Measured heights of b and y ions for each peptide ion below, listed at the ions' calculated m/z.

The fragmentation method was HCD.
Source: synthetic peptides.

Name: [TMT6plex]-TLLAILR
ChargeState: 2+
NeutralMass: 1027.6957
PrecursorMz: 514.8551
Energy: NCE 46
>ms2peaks
175.119,92 [y1+]
288.203,11 [y2+]
331.218,33 [b1+]
401.287,6 [y3+]
444.302,65 [b2+]
472.324,10 [y4+]
557.386,99 [b3+]
585.408,11 [y5+]
628.423,100 [b4+]
698.492,11 [y6+]
741.507,11 [b5+]

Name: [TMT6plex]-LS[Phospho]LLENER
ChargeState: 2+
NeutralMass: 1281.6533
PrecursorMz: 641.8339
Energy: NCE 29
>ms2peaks
175.119,82 [y1+]
304.162,11 [y2+]
343.254,100 [b1+]
418.204,40 [y3+]
510.253,40 [b2+]
547.247,31 [y4+]
660.331,24 [y5+]
736.421,20 [b4+]
773.415,56 [y6+]
865.463,13 [b5+]
940.414,9 [y7+]
979.506,13 [b6+]

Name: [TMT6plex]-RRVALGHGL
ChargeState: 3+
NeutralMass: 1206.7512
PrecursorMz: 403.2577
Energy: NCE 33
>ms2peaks
132.102,16 [y1+]
189.123,24 [y2+]
271.690,4 [b2++]
326.182,3 [y3+]
356.743,3 [b4++]
383.204,1 [y4+]
386.271,2 [b1+]
413.285,10 [b5++]
441.795,100 [b6++]
510.325,23 [b7++]
538.836,14 [b8++]
882.583,3 [b6+]

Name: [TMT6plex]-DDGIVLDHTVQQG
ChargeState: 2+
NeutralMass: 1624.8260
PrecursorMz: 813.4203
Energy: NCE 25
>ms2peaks
204.098,7 [y2+]
332.156,19 [y3+]
345.197,5 [b1+]
431.225,4 [y4+]
460.224,11 [b2+]
532.273,6 [y5+]
547.788,14 [b8++]
598.311,42 [b9++]
630.330,9 [b4+]
647.846,30 [b10++]
669.331,11 [y6+]
711.875,100 [b11++]
729.398,12 [b5+]
775.904,87 [b12++]
784.358,7 [y7+]
842.482,11 [b6+]
897.442,6 [y8+]
957.509,21 [b7+]
996.511,2 [y9+]
1094.568,11 [b8+]
1166.616,5 [y11+]
1195.616,8 [b9+]
1294.684,17 [b10+]

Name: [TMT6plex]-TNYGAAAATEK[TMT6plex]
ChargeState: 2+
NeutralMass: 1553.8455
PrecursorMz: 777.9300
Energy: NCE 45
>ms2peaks
331.218,77 [b1+]
376.276,100 [y1+]
445.261,99 [b2+]
505.318,33 [y2+]
606.366,41 [y3+]
608.324,39 [b3+]
665.346,71 [b4+]
677.403,30 [y4+]
736.383,78 [b5+]
748.440,23 [y5+]
807.420,56 [b6+]
819.477,17 [y6+]
878.457,34 [b7+]
890.514,6 [y7+]
947.536,13 [y8+]
949.494,13 [b8+]
1050.542,6 [b9+]

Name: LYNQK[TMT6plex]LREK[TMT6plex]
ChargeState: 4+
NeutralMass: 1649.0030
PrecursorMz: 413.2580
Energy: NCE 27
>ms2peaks
277.155,2 [b2+]
331.213,1 [y3++]
376.276,5 [y1+]
377.925,3 [y5+++]
387.755,3 [y4++]
420.612,5 [y6+++]
458.626,88 [y7+++]
505.318,2 [y2+]
512.980,100 [y8+++]

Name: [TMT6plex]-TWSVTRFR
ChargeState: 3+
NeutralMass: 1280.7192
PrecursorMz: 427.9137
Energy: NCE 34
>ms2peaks
175.119,52 [y1+]
239.648,3 [y3++]
290.172,10 [y4++]
322.187,33 [y2+]
331.218,26 [b1+]
339.706,3 [y5++]
383.222,10 [y6++]
476.262,43 [y7++]
478.288,3 [y3+]
480.777,38 [b6++]
517.297,36 [b2+]
554.311,22 [b7++]
579.336,12 [y4+]
604.329,100 [b3+]
678.405,2 [y5+]
703.398,17 [b4+]
765.437,7 [y6+]
804.445,3 [b5+]
951.516,3 [y7+]

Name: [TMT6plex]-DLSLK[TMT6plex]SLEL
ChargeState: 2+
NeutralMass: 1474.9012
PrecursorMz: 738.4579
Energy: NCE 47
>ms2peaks
132.102,1 [y1+]
345.197,100 [b1+]
458.281,28 [b2+]
508.331,7 [b5++]
545.313,45 [b3+]
551.847,6 [b6++]
608.389,1 [b7++]
658.397,14 [b4+]
818.518,4 [y5+]
931.603,2 [y6+]
1018.635,1 [y7+]

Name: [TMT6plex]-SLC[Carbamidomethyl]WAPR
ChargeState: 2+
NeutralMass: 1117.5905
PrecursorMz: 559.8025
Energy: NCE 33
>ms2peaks
175.119,100 [y1+]
272.172,36 [y2+]
317.202,29 [b1+]
343.209,15 [y3+]
430.286,19 [b2+]
529.288,15 [y4+]
590.317,72 [b3+]
689.319,15 [y5+]
776.396,53 [b4+]
802.403,25 [y6+]
847.433,85 [b5+]

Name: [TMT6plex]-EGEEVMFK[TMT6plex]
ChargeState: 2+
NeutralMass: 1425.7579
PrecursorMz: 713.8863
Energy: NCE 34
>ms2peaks
359.213,53 [b1+]
376.276,100 [y1+]
416.234,8 [b2+]
523.344,59 [y2+]
545.277,53 [b3+]
654.385,60 [y3+]
674.319,93 [b4+]
753.453,44 [y4+]
773.388,76 [b5+]
882.496,53 [y5+]
904.428,63 [b6+]
1011.538,12 [y6+]
1051.497,64 [b7+]
1068.560,65 [y7+]